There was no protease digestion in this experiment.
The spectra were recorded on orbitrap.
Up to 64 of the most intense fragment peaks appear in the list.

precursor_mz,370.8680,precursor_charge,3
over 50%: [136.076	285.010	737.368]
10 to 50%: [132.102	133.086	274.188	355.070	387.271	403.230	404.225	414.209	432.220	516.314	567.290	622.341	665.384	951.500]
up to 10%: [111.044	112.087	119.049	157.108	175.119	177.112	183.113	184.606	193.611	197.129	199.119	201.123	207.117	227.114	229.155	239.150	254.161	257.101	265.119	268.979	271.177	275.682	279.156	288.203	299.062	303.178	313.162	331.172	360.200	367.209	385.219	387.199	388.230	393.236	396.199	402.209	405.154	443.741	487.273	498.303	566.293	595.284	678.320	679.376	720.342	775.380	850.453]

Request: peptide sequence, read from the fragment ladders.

Charge 3+ and m/z 370.8680 put the neutral mass of the precursor at 1109.582 Da.

y ions, from the C-terminus, starting at water plus a proton (19.018):
y1 132.102: +113.084 = L/I
y2 288.203: +156.101 = R
y3 387.271: +99.068 = V
y4 516.314: +129.043 = E
y5 679.376: +163.062 = Y
From the final y ion to the whole peptide (MH+): 431.21 = an unassigned stretch

For the b series, read from the N-terminus and start from a proton (1.007):
b? 331.172: +330.165 = an unassigned stretch
b? 432.220: +101.048 = T
b? 595.284: +163.064 = Y

The steps fix [gap 330.165]TYEVRL, where a mass stands for residues that they leave open. Leu and Ile weigh the same, so both are written L.

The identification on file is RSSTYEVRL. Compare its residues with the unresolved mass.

330.165 Da is RSS, whose residues add up to 330.165.
The peptide's calculated mass is 1109.583 Da.

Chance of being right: 99%
Peak identities:
112.087 imm R-NH3
132.102 y(1)
136.076 imm Y
227.114 b(2)-NH3
271.177 y(2)-NH3
288.203 y(2)
303.178 a(3)
313.162 b(3)-H2O
331.172 b(3)
367.209 internal EVR-H2O
385.219 internal EVR
387.271 y(3)
404.225 a(4)
414.209 b(4)-H2O
432.220 b(4)
498.303 y(4)-H2O
516.314 y(4)
567.290 a(5)
595.284 b(5)
679.376 y(5)